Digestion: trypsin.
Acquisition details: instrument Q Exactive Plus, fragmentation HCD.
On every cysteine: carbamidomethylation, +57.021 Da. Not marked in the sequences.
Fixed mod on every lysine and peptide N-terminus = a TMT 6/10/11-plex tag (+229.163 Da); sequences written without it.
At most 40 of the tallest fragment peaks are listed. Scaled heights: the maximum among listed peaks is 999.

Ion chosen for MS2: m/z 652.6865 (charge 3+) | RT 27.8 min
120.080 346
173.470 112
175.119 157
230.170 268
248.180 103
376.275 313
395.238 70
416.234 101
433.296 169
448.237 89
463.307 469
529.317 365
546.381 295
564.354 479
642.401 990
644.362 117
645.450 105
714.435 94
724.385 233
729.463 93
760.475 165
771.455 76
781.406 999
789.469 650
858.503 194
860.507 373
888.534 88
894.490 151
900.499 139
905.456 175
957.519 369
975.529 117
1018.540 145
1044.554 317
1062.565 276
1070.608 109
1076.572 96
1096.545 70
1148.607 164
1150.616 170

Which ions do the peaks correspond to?
ion	m/z
y1	376.275
y2	463.307
y3	564.354
y4	724.385
y5	781.406
y6	894.490
y8	1096.545
b2	416.234
b3	529.317
b4	642.401
b5	789.469
b6	860.507
b7	975.529
b8	1062.565
b5-18	771.455
b7-18	957.519
b8-18	1044.554
imm F	120.080
cleaved tag	230.170

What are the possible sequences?
DALLFAN[Deamidated]SIGCTSK [99%]